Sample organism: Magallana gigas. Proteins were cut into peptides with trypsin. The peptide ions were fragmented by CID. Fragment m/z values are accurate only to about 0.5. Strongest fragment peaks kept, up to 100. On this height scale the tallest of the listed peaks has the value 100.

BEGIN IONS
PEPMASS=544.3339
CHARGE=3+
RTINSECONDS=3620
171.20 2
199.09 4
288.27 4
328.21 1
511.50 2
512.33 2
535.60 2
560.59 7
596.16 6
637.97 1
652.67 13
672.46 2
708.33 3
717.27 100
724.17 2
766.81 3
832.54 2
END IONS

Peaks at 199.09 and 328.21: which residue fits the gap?
With a residue mass of 129.04, glutamate (E) matches the gap of 129.12.

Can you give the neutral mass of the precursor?
The calculation (m/z − 1.00728) × 3 returns 1629.980 Da.

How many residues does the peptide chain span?
Residues: 15.

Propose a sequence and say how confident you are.
  VVEIAPAPKLPLDIR (confidence 99%)

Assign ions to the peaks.
y2 at 288.27, y10^2 at 560.59, y12^2 at 652.67, y13^2 at 717.27, y14^2 at 766.81, b2 at 199.09, b3 at 328.21, b5 at 512.33, b13^2 at 672.46, a2 at 171.20

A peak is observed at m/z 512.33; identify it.
Peak m/z 512.33 -> b5: the first 5 residues (VVEIA), charge 1+.

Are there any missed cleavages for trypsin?
Cleavage was missed after K9, for a total of 1.

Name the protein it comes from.
pyruvate carboxylase (CGI_10017251, K1QHI5), residues 459 to 473 (not unique: other genes encoding it, 1).

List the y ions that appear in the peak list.
y2, y10, y12, y13 and y14.